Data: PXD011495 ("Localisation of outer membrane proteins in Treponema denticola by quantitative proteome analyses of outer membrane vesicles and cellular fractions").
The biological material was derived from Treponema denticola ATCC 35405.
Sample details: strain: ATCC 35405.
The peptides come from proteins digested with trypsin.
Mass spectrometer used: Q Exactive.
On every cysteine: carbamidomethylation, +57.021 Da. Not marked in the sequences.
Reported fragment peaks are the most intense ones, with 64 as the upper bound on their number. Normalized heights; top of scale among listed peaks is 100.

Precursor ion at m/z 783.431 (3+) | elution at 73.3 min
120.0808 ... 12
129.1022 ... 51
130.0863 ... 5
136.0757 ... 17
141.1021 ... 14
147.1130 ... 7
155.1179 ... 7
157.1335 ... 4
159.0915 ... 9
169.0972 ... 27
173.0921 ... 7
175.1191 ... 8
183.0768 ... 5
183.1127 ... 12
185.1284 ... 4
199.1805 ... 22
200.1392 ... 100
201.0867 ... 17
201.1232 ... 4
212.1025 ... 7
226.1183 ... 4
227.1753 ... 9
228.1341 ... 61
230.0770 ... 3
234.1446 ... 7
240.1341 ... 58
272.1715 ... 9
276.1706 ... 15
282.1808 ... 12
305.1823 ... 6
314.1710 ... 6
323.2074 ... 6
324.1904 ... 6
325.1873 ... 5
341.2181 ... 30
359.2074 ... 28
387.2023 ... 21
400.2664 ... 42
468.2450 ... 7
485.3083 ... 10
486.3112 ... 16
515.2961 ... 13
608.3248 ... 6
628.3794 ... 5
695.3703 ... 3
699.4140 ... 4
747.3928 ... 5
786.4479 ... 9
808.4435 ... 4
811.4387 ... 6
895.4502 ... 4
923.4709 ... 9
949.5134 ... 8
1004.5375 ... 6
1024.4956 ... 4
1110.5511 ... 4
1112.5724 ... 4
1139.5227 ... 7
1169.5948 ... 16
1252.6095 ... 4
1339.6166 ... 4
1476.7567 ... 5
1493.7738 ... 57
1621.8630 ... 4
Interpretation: NLIPAAFKPNIGYYSALDKPR
Conf.: very strong
Chemical formula: C110H170N28O29
Monoisotopic mass: 2347.2689 Da
Cleavages seen: 14 of 20
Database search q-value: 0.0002
Protein match: Orotidine-5'-phosphate decarboxylase (pyrF, Q73KV7)
Protein positions: 55-75
Protein's organism: Treponema denticola
Observed mass: 2347.271 Da
Residues whose order the peaks leave open: N1-L2, P4-F7, P9-I11
Marked peaks:
F immonium 120.08
Y immonium 136.08
int. PA-CO 141.10
int. AL-CO 157.13
int. PA 169.10
y1 175.12
int. AL 185.13
int. LI-CO 199.18
a2 200.14
int. PN 212.10
int. LI 227.18
b2 228.13
int. PAA 240.13
y2 272.17
int. FK 276.17
int. IPA 282.18
b3-H2O 323.21
b3-NH3 324.19
int. PNI 325.19
b3 341.22
int. PAAF 387.20
y3 400.27
y4 515.30
y5 628.38
y6 699.41
y13++ 747.39
y7 786.45
y14++ 811.44
y8 949.51
y18++ 1004.54
y9 1112.57
y10 1169.59
y13-NH3 1476.76
y13 1493.77
y14 1621.86